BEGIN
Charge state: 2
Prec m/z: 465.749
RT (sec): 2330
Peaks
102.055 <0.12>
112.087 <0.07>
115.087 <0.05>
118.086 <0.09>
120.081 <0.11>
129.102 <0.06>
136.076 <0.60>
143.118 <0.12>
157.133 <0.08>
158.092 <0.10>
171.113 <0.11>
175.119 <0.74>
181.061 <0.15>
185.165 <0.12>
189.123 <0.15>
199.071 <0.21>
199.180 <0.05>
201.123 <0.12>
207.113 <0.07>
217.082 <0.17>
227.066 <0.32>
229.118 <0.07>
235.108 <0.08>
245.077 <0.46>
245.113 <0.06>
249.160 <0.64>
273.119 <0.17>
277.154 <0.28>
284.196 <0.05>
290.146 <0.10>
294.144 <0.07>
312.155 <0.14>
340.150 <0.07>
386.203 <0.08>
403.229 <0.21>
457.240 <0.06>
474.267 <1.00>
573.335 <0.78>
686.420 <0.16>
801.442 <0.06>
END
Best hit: EDIVALDR
Conf.: 0.99
Alternative assignments: none in contention
Molecular formula: C39H67N11O15; Theoretical neutral mass: 929.4818 Da; Cleavages seen: 7 of 7; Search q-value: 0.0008; Precursor neutral mass: 929.483 Da
Ion assignments: 102.055 is a1, 112.087 is Imm-R-NH3, 143.118 is internal VA-CO, 158.092 is y1-NH3, 171.113 is internal VA, 175.119 is y1, 201.123 is internal DI-CO, 217.082 is a2, 227.066 is b2-H2O, 229.118 is internal DI, 245.077 is b2, 273.119 is y2-NH3, 284.196 is internal IVA, 290.146 is y2, 340.150 is b3-H2O, 386.203 is y3-NH3, 403.229 is y3, 474.267 is y4, 573.335 is y5, 686.420 is y6, 801.442 is y7

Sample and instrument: Sample: Synechococcus elongatus PCC 7942 = FACHB-805. The sample: strain: PCC 7942; material: isolated thylakoid membranes; genotype: wild type; medium: BG11; treatment: growth light (40 µmol photons m-2 s-1); time: 14 days. Digestion was done with trypsin. These spectra were measured on Q Exactive.